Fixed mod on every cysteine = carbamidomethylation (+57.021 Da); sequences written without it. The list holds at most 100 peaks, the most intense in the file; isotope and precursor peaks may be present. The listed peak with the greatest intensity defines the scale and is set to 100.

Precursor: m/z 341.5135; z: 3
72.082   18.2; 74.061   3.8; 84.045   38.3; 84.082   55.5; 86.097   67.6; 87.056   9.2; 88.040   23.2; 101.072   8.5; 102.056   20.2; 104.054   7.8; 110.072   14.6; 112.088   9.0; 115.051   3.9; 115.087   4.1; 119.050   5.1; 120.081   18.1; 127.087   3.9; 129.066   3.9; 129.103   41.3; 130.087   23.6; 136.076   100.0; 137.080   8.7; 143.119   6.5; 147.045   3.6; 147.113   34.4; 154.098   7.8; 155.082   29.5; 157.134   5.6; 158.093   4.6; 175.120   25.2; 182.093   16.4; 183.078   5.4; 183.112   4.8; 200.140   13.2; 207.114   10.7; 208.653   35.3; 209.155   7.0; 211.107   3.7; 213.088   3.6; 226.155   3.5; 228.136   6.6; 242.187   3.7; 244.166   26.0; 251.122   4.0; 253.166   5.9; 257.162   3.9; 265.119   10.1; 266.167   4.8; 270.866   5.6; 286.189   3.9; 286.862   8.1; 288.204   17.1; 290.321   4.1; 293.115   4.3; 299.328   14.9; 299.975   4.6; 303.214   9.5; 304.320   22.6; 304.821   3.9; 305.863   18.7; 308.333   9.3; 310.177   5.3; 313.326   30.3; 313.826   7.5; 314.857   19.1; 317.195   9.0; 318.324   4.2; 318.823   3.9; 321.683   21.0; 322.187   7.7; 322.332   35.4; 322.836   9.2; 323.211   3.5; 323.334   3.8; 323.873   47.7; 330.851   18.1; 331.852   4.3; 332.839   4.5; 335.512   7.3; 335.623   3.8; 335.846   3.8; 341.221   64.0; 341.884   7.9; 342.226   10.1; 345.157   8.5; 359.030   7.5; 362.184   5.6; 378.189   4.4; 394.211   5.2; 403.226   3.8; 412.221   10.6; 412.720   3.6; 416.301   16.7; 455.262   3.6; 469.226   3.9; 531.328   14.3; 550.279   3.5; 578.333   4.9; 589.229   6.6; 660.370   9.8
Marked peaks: y1 +K at 147.113, y1(2+) at 74.061, y2 +R at 303.214, y3 +L at 416.301, y3(2+) at 208.653, y4 +D at 531.328, y4(2+) at 266.167, y5 +E at 660.370, y6(2+) +Y at 412.221, y1-18 at 129.103, y1-17 at 130.087, y2-17 at 286.189, y3-17(2+) at 200.140, y4-18(2+) at 257.162, y5-18(2+) at 321.683, b2-18 at 182.093, b2-17 at 183.078, b3-18 at 345.157, b5-18 at 589.229, a1 at 101.072, precursor-18(3+) at 335.512, immonium E-18 at 84.045, immonium K-17 at 84.082, immonium L/I at 86.097, immonium D at 88.040, immonium E at 102.056, immonium R-17 at 112.088, immonium Y at 136.076, immonium Y isotope at 137.080, y3(2+) isotope at 209.155, y5-18(2+) isotope at 322.187, precursor-18(3+) isotope at 335.846, y6(2+) isotope at 412.720
Ranking: {"QAYEDLRK": "99%"}
Modified residues: none
Error: -0.6 ppm
Intensity explained: 48%
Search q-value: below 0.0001
Organism: Homo sapiens

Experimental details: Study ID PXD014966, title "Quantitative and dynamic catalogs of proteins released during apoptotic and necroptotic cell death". Sample: Homo sapiens. The sample: time: 7 h; method: label-free. Digestion: trypsin. Fragment ions were generated by HCD.